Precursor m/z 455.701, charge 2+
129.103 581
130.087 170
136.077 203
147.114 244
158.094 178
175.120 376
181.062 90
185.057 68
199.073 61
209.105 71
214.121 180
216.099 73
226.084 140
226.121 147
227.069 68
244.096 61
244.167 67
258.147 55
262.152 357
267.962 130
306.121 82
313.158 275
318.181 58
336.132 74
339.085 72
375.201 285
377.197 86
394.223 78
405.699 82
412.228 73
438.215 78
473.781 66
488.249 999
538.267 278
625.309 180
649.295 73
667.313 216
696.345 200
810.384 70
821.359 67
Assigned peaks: y1-H2O at 129.10, y1-NH3 at 130.09, imm Y at 136.08, y1 at 147.11, a2 at 216.10, b2-H2O at 226.08, b2-NH3 at 227.07, b2 at 244.10, y3 at 318.18, y4 at 375.20, y5 at 538.27, y6-H2O at 649.30, y6 at 667.31
Candidate: NEEYGGNK
Chance of being right: 0.99
Competing matches: none found
PTMs: none | Formula: C37H55N11O16 | Calculated monoisotopic mass: 909.3828 Da | Organism: Arabidopsis thaliana | Observed mass: 909.387 Da | Order taken from the database: N1-E2, G6-N7

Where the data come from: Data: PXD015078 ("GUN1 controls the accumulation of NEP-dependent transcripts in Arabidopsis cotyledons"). The analysed material came from Arabidopsis thaliana. The digesting enzyme was trypsin. Data acquired on Q Exactive.